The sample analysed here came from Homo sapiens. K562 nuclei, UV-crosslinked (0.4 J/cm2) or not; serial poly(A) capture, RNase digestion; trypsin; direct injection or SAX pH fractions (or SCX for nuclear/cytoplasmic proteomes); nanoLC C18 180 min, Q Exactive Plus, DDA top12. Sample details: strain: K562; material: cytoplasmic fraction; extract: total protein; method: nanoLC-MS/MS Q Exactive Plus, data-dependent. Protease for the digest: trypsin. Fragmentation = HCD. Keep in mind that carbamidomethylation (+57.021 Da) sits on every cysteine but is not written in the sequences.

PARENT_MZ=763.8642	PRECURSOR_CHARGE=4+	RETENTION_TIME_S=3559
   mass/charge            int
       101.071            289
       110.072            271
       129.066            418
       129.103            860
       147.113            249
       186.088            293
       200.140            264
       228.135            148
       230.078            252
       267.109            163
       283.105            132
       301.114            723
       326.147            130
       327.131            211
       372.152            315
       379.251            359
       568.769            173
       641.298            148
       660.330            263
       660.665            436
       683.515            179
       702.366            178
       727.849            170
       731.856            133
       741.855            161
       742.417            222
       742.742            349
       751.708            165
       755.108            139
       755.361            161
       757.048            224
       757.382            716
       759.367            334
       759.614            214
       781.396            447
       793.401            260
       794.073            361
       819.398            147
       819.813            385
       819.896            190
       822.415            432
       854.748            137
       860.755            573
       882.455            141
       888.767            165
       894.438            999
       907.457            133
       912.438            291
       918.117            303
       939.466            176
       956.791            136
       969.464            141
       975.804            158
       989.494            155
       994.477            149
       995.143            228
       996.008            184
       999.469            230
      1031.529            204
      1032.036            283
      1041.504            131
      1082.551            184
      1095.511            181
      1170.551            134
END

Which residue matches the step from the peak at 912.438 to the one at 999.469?
They sit 87.031 apart, and that matches serine (S) (residue mass 87.032).

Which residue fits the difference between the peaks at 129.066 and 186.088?
Gap: 57.022 | Match: glycine (G) | Residue mass: 57.021

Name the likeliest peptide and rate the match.
AGGDATDSSQTALDNKASLLHSMPTHSSPR, probability 99%

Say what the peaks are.
a2 = 101.071; Imm-H = 110.072; b2 = 129.066; b3 = 186.088; KA internal = 200.140; DN internal = 230.078; b4-H2O = 283.105; b4 = 301.114; THS internal = 326.147; b5 = 372.152; y10++ = 568.769; y28++++ = 731.856; precursor-H2O++++ = 759.367; precursor-NH3++++ = 759.614; y7 = 781.396; y22+++ = 793.401; y23+++ = 822.415; y24+++ = 860.755; y25+++ = 894.438; y8 = 912.438; y26+++ = 918.117; y17++ = 939.466; y29+++ = 994.477; y18++ = 996.008; y9 = 999.469; y19++ = 1031.529; y19++ isotope = 1032.036